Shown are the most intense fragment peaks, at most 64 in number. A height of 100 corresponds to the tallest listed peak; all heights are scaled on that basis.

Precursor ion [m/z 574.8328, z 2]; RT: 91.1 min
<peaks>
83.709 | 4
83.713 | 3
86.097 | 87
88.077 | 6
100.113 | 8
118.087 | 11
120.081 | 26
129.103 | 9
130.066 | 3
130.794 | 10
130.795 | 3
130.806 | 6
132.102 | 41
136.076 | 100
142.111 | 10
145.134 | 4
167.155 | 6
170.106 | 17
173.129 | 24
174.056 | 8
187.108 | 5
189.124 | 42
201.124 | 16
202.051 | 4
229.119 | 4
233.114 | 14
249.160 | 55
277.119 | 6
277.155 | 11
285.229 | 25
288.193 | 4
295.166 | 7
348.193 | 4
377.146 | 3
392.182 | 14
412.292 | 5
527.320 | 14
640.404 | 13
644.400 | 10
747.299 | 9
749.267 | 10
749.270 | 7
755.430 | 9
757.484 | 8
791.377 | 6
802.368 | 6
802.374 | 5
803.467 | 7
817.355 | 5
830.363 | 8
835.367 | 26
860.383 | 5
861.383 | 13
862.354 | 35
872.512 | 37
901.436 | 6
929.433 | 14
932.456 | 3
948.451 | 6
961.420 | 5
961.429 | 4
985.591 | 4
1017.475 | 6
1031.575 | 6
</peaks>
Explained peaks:
y1 118.09
y2 233.11
y6 644.40
y7 757.48
y8 872.51
y9 985.59
b2 277.16
b3 392.18
b7 803.47
b9 1031.58
a2 249.16
internal-LD-CO 201.12
internal-LD 229.12
internal-IKGL 412.29
immonium L/I 86.10
immonium Y 136.08
Top hit: YLDIKGLLDV - 99%
PTMs: none
Calculated monoisotopic mass: 1147.6489 Da
Explained intensity: 43%
Neutral mass: 1147.651 Da
Stretches of unproven order: K5-L7

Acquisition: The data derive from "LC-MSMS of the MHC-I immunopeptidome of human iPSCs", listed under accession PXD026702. The sample was obtained from Homo sapiens. Conditions of this sample: strain: Fibro-iPSC; material: cells; treatment: interferon gamma; dose: 40 ng/mL; time: 72 hours; extract: MHC class I immunoprecipitation (W6/32). Sample preparation did not include digestion with a protease. Note that the instrument was Q Exactive HF.